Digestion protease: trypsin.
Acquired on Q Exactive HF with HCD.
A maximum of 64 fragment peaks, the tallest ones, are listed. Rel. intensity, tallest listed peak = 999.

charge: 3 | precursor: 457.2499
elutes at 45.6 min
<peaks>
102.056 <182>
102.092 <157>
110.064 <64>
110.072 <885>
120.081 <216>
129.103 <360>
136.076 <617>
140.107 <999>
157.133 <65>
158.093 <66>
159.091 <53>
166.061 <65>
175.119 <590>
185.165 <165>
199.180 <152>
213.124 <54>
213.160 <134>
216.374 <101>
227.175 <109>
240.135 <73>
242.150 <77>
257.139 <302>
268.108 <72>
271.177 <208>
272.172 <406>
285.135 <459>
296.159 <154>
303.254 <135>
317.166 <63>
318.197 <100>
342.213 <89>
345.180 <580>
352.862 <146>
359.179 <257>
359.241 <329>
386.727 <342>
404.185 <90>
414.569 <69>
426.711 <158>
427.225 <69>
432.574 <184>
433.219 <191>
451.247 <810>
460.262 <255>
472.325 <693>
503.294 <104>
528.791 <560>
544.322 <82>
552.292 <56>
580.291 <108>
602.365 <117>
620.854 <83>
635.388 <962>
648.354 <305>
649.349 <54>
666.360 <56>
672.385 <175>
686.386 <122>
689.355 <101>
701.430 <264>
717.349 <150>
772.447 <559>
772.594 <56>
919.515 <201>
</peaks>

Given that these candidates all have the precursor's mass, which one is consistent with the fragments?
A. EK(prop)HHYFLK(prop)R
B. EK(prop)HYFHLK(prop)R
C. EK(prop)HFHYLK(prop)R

Result: C, EK(prop)HFHYLK(prop)R. The matched b and y ions number 7 for A, 7 for B and 11 for C.

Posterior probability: 0.90
Peak identities:
175.119  y1
359.241  y2
472.325  y3
635.388  y4
318.197  y4++
772.447  y5
386.727  y5++
919.515  y6
460.262  y6++
528.791  y7++
352.862  y7+++
620.854  y8++
158.093  y1-NH3
342.213  y2-NH3
296.159  b2-H2O
433.219  b3-H2O
580.291  b4-H2O
717.349  b5-H2O
359.179  b5-H2O++
102.056  a1
451.247  p-H2O+++
257.139  internal HF-CO
285.135  internal HF
110.072  imm. H
120.081  imm. F
136.076  imm. Y